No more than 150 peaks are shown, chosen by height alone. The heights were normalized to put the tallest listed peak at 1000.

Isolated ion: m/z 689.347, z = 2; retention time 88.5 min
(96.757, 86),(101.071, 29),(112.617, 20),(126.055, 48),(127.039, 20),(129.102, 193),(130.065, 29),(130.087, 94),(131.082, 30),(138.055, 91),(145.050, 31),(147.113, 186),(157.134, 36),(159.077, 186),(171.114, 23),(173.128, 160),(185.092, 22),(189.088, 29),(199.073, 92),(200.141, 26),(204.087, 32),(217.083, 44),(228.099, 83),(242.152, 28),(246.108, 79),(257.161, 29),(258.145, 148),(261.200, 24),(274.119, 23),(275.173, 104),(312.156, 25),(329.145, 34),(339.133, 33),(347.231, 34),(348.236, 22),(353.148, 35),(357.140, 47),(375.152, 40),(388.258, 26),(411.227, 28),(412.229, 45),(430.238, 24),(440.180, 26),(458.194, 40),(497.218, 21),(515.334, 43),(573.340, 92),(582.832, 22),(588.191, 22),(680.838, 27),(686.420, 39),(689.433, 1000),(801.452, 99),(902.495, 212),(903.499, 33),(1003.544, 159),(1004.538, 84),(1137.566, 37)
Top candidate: TGSETTDLNAIQK
ID confidence: 0.99
PTMs: none; Matched intensity: 51%; Bonds covered: 10 of 12; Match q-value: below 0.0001; Residues the ladder does not order: T1-G2, N9-A10
Assigned peaks: y1+ at 147.113; y2+ at 275.173; y3+ at 388.258; y5+ at 573.340; y6+ at 686.420; y7+ at 801.452; y8+ at 902.495; y9+ at 1003.544; b2+ at 159.077; b3+ at 246.108; b4+ at 375.152; y1-H2O+ at 129.102; y1-NH3+ at 130.087; y2-H2O+ at 257.161; y2-NH3+ at 258.145; b3-H2O+ at 228.099; b4-H2O+ at 357.140; b5-H2O+ at 458.194; a2+ at 131.082; parent-NH3++ at 680.838; internal SE-CO at 189.088; internal SE-H2O at 199.073; internal SE at 217.083; internal IQ at 242.152; immonium Q at 101.071; y8+ isotope at 903.499; y9+ isotope at 1004.538

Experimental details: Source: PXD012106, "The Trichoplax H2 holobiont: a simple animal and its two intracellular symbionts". The biological material was derived from Trichoplax sp. H2. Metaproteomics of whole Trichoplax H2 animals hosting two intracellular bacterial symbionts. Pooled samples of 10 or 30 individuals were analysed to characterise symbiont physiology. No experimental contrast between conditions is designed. FASP digestion of pooled Trichoplax (10 or 30 animals), 0.8-3 ug peptide, nanoLC 75 cm C18 column with 460 min gradient, Q Exactive Plus. Sample conditions: material: whole animals. Cleaved with trypsin. Fragmentation was carried out by HCD.